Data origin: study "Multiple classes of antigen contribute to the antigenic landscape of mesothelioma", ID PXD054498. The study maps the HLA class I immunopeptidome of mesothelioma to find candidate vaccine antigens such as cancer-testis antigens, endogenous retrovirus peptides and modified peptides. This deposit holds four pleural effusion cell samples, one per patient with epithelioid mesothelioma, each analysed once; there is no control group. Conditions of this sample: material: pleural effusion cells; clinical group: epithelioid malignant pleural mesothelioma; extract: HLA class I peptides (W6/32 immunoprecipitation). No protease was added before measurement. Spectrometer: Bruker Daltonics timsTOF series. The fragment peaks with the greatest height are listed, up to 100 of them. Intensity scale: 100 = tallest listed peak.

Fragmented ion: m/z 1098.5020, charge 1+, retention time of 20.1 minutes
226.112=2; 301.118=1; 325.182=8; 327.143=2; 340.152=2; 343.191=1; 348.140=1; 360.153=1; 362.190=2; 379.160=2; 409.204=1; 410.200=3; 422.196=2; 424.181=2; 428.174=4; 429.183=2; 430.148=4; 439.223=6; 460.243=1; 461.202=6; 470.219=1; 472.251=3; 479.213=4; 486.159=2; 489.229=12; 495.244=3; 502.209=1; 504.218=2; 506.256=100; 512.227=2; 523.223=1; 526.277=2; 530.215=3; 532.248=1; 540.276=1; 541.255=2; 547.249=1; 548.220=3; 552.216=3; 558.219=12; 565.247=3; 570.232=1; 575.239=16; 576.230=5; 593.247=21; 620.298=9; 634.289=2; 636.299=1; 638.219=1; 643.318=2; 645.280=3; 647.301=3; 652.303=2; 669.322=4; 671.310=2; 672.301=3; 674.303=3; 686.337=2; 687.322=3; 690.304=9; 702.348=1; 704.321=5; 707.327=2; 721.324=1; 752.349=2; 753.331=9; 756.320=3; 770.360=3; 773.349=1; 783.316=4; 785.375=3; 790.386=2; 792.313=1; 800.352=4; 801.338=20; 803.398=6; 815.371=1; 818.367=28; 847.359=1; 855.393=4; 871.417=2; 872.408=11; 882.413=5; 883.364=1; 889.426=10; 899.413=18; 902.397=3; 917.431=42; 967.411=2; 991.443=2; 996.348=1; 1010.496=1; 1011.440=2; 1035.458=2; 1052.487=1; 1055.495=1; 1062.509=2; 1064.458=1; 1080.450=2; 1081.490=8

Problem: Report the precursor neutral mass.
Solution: The m/z less the proton mass (1.00728), all multiplied by 1, is 1097.495 Da.

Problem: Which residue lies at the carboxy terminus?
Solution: That is tyrosine (Y).

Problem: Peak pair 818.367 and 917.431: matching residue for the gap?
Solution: A gap of 99.064 fits valine (V), residue mass 99.068.

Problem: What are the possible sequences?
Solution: FTETNPQVY - 99%

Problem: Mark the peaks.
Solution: 506.256 [y4], 917.431 [b8], 818.367 [b7], 593.247 [b5], 801.338 [b7-NH3], 899.413 [b8-H2O], 575.239 [b5-H2O], 489.229 [y4-NH3], 889.426 [a8], 690.304 [b6], 620.298 [y5], 1081.490 [precursor-NH3], 325.182 [internal PQV], 461.202 [b4-H2O], 439.223 [internal NPQV], 704.321 [y6-NH3], 576.230 [b5-NH3], 800.352 [b7-H2O], 479.213 [b4], 672.301 [b6-H2O], 226.112 [internal PQ], 409.204 [y3]

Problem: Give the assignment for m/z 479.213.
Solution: m/z 479.213 is due to b4, that is, the first 4 residues (FTET), charge 1+.

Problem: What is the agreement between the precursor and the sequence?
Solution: That is an error of -7.5 ppm, since the calculated m/z is 1098.5102.